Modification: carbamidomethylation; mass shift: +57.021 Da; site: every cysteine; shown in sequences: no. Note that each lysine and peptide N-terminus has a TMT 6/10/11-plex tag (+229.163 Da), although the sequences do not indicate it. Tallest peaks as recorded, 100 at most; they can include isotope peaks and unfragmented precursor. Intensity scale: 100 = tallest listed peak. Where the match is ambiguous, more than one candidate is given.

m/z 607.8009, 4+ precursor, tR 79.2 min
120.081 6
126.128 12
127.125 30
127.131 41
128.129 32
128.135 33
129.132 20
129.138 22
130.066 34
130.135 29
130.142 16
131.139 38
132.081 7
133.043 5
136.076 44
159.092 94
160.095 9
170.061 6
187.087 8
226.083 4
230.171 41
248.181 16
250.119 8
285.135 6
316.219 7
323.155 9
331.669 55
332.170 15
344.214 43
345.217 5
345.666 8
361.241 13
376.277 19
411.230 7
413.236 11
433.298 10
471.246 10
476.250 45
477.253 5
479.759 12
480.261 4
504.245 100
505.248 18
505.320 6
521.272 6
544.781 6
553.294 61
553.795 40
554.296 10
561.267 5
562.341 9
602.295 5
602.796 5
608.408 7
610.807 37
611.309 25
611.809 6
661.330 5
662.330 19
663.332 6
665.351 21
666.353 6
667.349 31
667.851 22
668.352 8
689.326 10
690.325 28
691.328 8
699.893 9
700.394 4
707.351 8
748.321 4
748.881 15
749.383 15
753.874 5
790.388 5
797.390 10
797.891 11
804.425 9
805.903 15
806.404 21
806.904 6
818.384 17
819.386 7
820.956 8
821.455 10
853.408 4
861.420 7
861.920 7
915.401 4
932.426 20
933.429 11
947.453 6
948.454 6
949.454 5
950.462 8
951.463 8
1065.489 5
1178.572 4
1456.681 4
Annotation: 376.277 y1, 505.320 y2, 665.351 y3, 821.455 y4, 411.230 y4(2+), 479.759 y5(2+), 553.294 y6(2+), 610.807 y7(2+), 667.349 y8(2+), 748.881 y9(2+), 805.903 y10(2+), 344.214 b1, 504.245 b2, 690.325 b3, 818.384 b4, 932.426 b5, 804.425 y4-NH3, 471.246 y5-NH3(2+), 544.781 y6-NH3(2+), 602.295 y7-NH3(2+), 797.390 y10-NH3(2+), 861.420 y11-NH3(2+), 915.401 b5-NH3, 316.219 a1, 476.250 a2, 662.330 a3, 790.388 a4, 285.135 FH internal, 120.081 imm F, 133.043 imm C(cam), 136.076 imm Y, 159.092 imm W, 230.171 tag ion, 126.128 reporter ion, 127.125 reporter ion, 127.131 reporter ion, 128.129 reporter ion, 128.135 reporter ion, 129.132 reporter ion, 129.138 reporter ion, 130.135 reporter ion, 130.142 reporter ion, 131.139 reporter ion, 160.095 imm W 13C, 345.217 b1 13C, 477.253 a2 13C, 480.261 y5(2+) 13C, 505.248 b2 13C, 553.795 y6(2+) 13C, 554.296 y6(2+) 13C2, 602.796 y7-NH3(2+) 13C, 611.309 y7(2+) 13C, 611.809 y7(2+) 13C2, 663.332 a3 13C, 666.353 y3 13C, 667.851 y8(2+) 13C, 668.352 y8(2+) 13C2, 691.328 b3 13C, 749.383 y9(2+) 13C, 797.891 y10-NH3(2+) 13C, 806.404 y10(2+) 13C, 806.904 y10(2+) 13C2, 819.386 b4 13C, 861.920 y11-NH3(2+) 13C, 933.429 b5 13C
Proposed peptides:
- NCWQNYLDFHRCEK (prob. 99%)
Elemental formula: C101[13C]8H160N28[15N]2O29S2; Theoretical neutral mass: 2427.1618 Da; Error: +5.2 ppm; Bond coverage: 13 of 13; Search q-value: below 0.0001; Organism: Mus musculus; Neutral mass: 2427.174 Da

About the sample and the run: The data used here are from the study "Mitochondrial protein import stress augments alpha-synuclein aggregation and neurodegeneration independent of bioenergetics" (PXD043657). The biological source of the sample is Mus musculus. Peptides were generated by digestion with trypsin. MS used: Orbitrap Fusion Lumos.